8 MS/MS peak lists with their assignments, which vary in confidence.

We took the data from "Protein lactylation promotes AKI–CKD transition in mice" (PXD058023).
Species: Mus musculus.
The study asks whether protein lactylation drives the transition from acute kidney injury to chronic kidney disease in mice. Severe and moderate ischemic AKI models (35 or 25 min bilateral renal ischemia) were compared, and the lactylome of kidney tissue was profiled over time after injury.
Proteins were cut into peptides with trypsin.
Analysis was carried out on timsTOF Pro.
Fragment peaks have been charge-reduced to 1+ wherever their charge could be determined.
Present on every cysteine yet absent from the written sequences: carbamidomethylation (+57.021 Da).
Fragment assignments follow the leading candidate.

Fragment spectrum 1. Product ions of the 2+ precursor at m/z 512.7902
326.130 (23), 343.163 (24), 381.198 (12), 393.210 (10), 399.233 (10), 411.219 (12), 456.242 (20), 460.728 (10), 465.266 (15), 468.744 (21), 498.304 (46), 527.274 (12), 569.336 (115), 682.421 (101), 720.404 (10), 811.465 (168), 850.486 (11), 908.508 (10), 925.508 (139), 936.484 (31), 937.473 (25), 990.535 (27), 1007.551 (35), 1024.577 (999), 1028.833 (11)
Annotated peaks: 326.130 b3-17 | 343.163 b3 | 456.242 b4 | 498.304 y3 | 527.274 b5 | 569.336 y4 | 682.421 y5 | 811.465 y6 | 925.508 y7 | 1024.577 precursor
Ranking: {"VNEIAK[hydroxyisobutyryl]HK": "80%", "VNEIAKHK[hydroxyisobutyryl]": "5%"}
The fragments leave the site open.
Organism: Mus musculus

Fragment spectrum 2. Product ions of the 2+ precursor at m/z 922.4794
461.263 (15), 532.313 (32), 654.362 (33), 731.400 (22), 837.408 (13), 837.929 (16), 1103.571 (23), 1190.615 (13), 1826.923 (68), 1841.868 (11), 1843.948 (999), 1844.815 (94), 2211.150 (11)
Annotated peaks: 461.263 y3 | 532.313 y4 | 654.362 b7 | 731.400 y6 | 1103.571 y10 | 1190.615 y11 | 1843.948 precursor
Ranking: {"AVAQGNLSSADVQAAK[Lactyl]NK": "35%"}

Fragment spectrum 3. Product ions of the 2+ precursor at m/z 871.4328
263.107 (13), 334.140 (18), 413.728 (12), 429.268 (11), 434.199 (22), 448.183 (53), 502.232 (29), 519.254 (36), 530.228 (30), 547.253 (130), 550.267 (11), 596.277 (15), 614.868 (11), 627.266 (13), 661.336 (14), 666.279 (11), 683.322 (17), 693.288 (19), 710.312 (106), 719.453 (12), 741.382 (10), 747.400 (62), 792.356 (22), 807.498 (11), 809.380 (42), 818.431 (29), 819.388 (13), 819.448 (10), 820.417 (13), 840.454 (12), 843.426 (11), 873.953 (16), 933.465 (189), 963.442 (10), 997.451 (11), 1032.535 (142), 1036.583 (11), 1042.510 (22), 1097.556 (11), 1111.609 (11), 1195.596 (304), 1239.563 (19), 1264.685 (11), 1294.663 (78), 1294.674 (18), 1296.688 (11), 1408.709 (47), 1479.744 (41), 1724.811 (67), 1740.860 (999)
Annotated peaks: 334.140 b3 | 434.199 y4 | 448.183 b4 | 519.254 a5 | 530.228 b5-17 | 547.253 b5 | 693.288 b6-17 | 710.312 b6 | 747.400 y6 | 792.356 b7-17 | 809.380 b7 | 818.431 y7 | 933.465 y8 | 1032.535 y9 | 1195.596 y10 | 1294.663 y11 | 1408.709 y12 | 1479.744 y13
Ranking: {"DFANVYVDAVK[hydroxyisobutyryl]DSGR": "90%"}
Modifications: hydroxyisobutyrylation on K11 | Molecular formula: C76H116N20O27 | Organism: Mus musculus

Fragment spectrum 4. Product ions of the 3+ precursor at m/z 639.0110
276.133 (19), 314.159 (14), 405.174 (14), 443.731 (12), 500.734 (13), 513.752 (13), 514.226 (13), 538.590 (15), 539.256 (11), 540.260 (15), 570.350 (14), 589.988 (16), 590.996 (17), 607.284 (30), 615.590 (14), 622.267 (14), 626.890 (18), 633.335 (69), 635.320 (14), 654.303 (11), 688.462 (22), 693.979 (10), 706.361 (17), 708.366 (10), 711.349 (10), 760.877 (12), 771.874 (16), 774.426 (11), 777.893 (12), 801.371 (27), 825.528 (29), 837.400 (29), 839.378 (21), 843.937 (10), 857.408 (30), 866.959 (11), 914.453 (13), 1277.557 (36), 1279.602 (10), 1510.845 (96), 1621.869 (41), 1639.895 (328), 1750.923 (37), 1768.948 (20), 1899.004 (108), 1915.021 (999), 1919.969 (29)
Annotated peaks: 276.133 b2 | 405.174 b3 | 589.988 y14^3 | 626.890 y10^2 | 633.335 precursor-17^3 | 688.462 y5 | 777.893 b12^2 | 825.528 y6 | 1510.845 y12 | 1621.869 y13-18 | 1639.895 y13 | 1750.923 b14-18 | 1915.021 precursor
Ranking: {"FQEEENSLLHLK[hydroxyisobutyryl]TIK": "40%"}

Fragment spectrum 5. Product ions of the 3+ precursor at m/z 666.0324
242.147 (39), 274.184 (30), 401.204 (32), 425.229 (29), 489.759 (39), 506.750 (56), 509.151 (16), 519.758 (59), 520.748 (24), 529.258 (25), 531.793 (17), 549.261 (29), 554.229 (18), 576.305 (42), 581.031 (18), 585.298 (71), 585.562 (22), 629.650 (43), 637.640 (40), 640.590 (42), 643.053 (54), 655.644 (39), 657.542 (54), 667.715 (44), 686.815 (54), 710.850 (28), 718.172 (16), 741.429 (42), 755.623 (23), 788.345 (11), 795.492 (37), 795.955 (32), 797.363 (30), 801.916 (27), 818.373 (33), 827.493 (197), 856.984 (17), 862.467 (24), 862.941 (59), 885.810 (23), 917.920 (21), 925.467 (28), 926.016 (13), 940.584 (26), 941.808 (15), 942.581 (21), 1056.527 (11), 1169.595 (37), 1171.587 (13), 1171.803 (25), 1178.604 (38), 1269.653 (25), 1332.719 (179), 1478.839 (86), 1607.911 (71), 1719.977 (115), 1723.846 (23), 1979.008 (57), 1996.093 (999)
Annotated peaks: 274.184 y2 | 519.758 b10-18^2 | 576.305 b11-18^2 | 585.298 b11^2 | 827.493 y6 | 940.584 y7 | 1056.527 b10 | 1169.595 b11 | 1478.839 y13 | 1719.977 y15 | 1996.093 precursor
Ranking: {"FELQGSGHSLLPK[hydroxyisobutyryl]EIVR": "30%"}

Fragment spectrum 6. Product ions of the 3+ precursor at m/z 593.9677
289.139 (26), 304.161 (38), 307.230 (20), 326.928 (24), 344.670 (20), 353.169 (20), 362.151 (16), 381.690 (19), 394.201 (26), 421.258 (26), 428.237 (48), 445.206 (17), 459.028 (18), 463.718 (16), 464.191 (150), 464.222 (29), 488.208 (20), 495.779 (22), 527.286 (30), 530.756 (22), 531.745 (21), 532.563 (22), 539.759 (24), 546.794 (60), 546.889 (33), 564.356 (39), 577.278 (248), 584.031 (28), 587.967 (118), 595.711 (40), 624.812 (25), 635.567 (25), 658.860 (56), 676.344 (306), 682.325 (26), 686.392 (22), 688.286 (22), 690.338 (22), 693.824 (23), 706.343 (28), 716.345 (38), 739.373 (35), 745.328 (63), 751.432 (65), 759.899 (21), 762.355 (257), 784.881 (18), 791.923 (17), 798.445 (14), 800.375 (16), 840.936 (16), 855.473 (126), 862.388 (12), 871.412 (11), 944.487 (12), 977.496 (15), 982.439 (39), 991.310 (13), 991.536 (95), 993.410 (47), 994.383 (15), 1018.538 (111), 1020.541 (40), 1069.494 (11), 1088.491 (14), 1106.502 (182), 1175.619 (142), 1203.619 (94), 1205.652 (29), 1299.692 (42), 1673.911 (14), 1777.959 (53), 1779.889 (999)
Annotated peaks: 289.139 y4^2 | 304.161 y2 | 353.169 y5^2 | 428.237 b7^2 | 464.191 y3 | 564.356 b4 | 577.278 y4 | 587.967 precursor-18^3 | 658.860 b11^2 | 745.328 y6-17 | 762.355 y6 | 798.445 b6 | 855.473 b7 | 982.439 y8 | 1018.538 b8 | 1069.494 y9 | 1175.619 a10 | 1203.619 b10 | 1299.692 b11-17 | 1779.889 precursor
Ranking: {"VLHK[hydroxyisobutyryl]FSGYGQLCER": "90%"}
Modifications: hydroxyisobutyrylation on K4 | Molecular formula: C79H122N22O23S | Organism: Mus musculus

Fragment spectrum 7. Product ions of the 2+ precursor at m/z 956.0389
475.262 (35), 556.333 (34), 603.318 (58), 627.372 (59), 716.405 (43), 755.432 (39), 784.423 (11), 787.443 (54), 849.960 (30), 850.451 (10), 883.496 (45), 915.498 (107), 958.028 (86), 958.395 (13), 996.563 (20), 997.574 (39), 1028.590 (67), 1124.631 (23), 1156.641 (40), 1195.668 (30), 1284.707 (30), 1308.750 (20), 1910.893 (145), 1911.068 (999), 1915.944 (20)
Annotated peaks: 475.262 y4 | 556.333 b4 | 603.318 y5 | 627.372 b5 | 716.405 y6 | 755.432 b6 | 787.443 y7 | 849.960 y14^2 | 883.496 b7 | 915.498 y8 | 996.563 b8 | 1028.590 y9 | 1124.631 b9 | 1156.641 y10 | 1195.668 b10 | 1284.707 y11 | 1308.750 b11 | 1911.068 precursor
Ranking: {"VIEK[hydroxyisobutyryl]AQQIQALQSNVR": "85%"}
Modifications: hydroxyisobutyrylation on K4 | Molecular formula: C82H143N25O27 | Organism: Mus musculus

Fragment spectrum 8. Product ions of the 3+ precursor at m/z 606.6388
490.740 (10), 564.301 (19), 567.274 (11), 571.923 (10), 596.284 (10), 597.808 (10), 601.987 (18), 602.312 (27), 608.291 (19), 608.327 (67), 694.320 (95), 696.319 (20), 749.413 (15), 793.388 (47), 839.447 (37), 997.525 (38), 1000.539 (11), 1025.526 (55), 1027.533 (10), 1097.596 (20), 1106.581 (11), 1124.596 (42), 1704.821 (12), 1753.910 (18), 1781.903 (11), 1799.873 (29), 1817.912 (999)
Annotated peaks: 567.274 y11^2 | 597.808 b10-17^2 | 694.320 y7 | 793.388 y8 | 839.447 b7 | 997.525 a8 | 1025.526 b8 | 1106.581 b9-18 | 1124.596 b9 | 1704.821 y15 | 1817.912 precursor
Ranking: {"LK[hydroxyisobutyryl]HYGPGWVSM[Oxidation]ANAGK": "40%"}